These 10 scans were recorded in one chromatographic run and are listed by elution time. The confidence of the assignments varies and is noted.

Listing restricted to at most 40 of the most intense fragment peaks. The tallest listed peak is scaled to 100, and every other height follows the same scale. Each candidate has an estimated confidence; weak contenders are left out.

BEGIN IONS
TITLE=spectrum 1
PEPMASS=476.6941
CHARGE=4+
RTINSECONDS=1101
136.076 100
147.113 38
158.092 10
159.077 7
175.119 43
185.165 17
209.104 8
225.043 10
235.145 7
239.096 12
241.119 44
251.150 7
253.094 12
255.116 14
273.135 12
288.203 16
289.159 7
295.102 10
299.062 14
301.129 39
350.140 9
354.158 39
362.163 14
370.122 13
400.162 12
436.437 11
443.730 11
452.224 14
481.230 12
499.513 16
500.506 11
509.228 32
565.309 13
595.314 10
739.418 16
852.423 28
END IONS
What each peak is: none
Rank 1: none found

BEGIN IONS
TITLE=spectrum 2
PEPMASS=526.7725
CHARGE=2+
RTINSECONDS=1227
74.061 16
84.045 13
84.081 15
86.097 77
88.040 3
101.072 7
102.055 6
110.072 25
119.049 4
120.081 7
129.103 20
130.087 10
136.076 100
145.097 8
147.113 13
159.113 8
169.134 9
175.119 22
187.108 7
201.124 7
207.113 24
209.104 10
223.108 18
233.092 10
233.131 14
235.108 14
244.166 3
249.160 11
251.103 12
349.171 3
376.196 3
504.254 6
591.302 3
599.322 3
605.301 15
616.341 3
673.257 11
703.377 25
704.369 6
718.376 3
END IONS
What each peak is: y1 (147.113) | b4 (591.302) | y1-H2O (129.103) | y1-NH3 (130.087) | imm E-H2O (84.045) | imm K-NH3 (84.081) | imm E (102.055) | imm F (120.081)
Rank 1: KFWEEVSK
Confidence: 40%

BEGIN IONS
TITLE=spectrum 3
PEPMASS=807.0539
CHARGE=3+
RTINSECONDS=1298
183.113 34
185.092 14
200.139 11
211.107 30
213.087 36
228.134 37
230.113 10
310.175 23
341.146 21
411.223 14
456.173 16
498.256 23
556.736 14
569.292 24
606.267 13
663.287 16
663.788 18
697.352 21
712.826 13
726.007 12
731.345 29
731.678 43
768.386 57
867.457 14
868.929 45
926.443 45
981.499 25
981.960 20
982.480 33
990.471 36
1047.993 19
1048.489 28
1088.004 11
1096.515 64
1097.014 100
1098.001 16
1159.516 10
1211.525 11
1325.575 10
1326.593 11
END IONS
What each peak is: none
Rank 1: no reliable match

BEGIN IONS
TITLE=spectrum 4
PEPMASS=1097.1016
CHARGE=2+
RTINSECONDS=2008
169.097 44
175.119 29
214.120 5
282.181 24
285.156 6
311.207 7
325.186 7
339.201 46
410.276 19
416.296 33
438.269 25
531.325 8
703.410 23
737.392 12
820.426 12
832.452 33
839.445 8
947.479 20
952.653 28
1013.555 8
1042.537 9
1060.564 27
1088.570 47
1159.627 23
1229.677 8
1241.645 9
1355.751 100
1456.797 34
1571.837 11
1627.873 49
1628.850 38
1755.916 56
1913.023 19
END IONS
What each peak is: none
Rank 1: not identified

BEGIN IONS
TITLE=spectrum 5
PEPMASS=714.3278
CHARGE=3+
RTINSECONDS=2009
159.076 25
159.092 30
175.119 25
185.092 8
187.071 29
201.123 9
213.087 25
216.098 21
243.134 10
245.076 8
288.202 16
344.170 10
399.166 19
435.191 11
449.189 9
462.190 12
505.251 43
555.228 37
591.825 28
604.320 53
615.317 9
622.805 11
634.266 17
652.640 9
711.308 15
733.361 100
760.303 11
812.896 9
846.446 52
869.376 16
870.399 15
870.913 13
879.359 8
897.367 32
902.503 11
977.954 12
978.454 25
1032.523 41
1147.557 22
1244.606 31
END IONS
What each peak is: none
Rank 1: unknown

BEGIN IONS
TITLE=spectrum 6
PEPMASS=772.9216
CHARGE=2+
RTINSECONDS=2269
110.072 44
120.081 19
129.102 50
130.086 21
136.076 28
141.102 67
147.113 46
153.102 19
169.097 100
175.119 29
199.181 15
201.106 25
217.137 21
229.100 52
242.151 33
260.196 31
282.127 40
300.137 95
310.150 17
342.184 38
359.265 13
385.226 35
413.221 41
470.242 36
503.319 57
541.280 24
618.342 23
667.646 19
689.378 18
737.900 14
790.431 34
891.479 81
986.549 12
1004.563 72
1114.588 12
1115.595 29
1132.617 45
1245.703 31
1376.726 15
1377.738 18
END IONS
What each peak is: none
Rank 1: unknown

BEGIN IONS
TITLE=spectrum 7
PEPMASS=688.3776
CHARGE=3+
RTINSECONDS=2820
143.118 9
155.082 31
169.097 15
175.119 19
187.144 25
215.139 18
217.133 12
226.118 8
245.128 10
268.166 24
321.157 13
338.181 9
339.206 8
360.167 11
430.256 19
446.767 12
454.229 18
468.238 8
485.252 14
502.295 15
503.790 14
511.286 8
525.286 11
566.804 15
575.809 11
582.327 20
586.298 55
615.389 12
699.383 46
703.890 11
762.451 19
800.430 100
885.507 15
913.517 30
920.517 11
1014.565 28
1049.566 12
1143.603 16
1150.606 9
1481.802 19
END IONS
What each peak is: none
Rank 1: no confident match

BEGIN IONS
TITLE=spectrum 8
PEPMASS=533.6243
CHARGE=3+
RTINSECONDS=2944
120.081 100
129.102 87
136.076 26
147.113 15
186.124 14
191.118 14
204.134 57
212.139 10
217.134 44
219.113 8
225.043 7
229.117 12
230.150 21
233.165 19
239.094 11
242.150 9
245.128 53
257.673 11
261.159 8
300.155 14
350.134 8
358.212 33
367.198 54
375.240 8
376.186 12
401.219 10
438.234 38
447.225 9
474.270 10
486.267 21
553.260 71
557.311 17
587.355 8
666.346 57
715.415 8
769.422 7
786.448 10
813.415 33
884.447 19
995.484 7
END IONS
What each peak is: none
Rank 1: not identified

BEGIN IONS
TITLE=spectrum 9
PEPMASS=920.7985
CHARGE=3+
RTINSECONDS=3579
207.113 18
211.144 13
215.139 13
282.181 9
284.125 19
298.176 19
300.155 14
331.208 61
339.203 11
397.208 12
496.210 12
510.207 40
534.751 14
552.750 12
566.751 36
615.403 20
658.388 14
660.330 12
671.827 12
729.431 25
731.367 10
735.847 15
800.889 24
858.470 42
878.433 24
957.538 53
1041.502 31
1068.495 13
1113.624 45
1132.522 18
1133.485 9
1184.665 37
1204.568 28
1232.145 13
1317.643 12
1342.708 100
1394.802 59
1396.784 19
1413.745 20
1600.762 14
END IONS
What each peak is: y3 (331.208) | y6 (658.388) | y7 (729.431) | y8 (858.470) | y9 (957.538) | y11 (1113.624) | y12 (1184.665) | y14 (1394.802) | a2 (207.113) | int(PIA) (282.181) | int(VEA) (300.155) | int(QLP) (339.203)
Rank 1: FSPGYM[Oxidation]AM[Oxidation]AHQLPIAGVVEAVIDGVR
Confidence: 90%
Calculated mass: 2759.3775 Da
Backbone bonds with an ion: 8 of 25
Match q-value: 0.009

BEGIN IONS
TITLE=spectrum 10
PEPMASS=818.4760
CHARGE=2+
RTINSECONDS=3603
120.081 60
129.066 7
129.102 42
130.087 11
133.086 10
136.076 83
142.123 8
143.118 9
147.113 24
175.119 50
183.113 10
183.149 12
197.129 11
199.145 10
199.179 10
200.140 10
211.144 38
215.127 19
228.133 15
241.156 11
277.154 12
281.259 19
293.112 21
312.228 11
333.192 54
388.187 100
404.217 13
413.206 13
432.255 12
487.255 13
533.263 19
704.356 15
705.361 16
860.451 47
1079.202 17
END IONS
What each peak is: none
Rank 1: unidentified

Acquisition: Sampled organism(s): Salmonella enterica subsp. enterica serovar Cerro. Streptavidin bead pull-down with biotinylated DNA probes, SDS-PAGE, in-gel trypsin digestion, Strata X desalting, nano-LC C18 (44 min gradient), Q Exactive HCD MS/MS, Mascot search. Experimental condition: strain: Cerro 87; material: cell lysate pull-down; medium: LB; treatment: PT-modified DNA probe B12 pull-down. Protease used: trypsin. Note that the instrument was Q Exactive.